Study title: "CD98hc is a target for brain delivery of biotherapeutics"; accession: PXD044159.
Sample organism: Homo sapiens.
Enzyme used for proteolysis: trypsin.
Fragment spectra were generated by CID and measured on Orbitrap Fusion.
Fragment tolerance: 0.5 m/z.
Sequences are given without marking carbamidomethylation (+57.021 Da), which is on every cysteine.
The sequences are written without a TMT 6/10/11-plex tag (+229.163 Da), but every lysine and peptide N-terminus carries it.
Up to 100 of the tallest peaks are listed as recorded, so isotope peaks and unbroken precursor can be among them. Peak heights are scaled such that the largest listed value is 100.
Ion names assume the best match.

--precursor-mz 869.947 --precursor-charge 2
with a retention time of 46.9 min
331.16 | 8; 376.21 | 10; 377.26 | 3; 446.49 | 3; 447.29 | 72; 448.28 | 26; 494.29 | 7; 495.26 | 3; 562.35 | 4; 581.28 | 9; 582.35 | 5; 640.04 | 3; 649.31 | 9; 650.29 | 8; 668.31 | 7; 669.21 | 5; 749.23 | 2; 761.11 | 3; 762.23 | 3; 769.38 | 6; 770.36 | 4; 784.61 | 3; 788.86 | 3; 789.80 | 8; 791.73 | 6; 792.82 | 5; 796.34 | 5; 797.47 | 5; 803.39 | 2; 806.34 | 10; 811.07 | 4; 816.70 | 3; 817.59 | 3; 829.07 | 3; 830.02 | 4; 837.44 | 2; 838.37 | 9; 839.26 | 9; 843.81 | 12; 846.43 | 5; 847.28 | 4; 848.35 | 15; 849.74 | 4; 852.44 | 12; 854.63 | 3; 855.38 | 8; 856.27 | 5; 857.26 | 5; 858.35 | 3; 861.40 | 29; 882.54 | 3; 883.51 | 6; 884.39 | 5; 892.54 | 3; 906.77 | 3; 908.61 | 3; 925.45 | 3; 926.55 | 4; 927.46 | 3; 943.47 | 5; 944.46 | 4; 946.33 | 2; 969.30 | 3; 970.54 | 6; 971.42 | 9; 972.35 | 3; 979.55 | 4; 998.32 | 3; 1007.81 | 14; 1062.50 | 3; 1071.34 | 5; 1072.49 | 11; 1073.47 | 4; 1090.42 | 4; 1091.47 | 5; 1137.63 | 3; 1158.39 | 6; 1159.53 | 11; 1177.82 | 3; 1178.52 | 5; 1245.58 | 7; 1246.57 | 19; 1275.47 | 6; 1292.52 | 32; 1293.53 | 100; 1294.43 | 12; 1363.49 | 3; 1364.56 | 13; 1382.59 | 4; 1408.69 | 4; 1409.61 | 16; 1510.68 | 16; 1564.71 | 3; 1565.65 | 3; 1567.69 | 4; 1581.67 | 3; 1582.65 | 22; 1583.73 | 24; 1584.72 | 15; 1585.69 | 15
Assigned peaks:
447.29,y2
1292.52,b10
448.28,y2 isotope
1072.49,b8-H2O
1159.53,b9-H2O
376.21,y1
581.28,b3
649.31,y4
838.37,b6-H2O
331.16,b1
668.31,b4
494.29,b2
1245.58,y10
883.51,y6
970.54,y7
769.38,b5
796.34,y5
943.47,b7
1073.47,b8-H2O isotope
1090.42,b8
1408.69,y11
770.36,b5 isotope
562.35,y3
1363.49,b11
925.45,b7-H2O
495.26,b2 isotope
377.26,y1 isotope
Match: TYSSTSSFSDAK
Conf.: 0.99
Modifications: only the fixed ones
Bond coverage: 11 of 11
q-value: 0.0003
Species: Homo sapiens
Observed mass: 1737.879 Da
Order not fixed by the main ion series: none